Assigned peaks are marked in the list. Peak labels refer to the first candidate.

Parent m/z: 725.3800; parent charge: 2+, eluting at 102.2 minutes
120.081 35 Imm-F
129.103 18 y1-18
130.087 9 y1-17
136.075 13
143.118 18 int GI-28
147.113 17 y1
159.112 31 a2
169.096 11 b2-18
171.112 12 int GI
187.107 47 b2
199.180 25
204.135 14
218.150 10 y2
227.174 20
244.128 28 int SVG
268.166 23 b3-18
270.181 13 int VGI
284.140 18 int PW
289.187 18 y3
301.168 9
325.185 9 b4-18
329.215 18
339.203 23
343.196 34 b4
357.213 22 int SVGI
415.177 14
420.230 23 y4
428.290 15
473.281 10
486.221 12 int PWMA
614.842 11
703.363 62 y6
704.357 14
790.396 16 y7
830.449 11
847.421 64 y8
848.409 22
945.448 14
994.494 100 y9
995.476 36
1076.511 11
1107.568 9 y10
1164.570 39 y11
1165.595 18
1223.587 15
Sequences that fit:
- VSVGIFGSPWMAAK (99%)
Monoisotopic mass: 1448.7486 Da; Error: -2.2 ppm; Explained intensity: 69%; Protein's organism: Rattus norvegicus; Residues the ladder does not order: V1-S2, P9-W10

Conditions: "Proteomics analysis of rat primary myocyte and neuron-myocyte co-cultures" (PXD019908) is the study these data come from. The origin of the sample is Rattus norvegicus. Recorded for this sample: material: neonatal cardiomyocyte and sympathetic neuron co-culture cells; treatment: co-culture with sympathetic stellate neurons. Proteins were cut into peptides with trypsin. For these measurements the instrument was Q Exactive.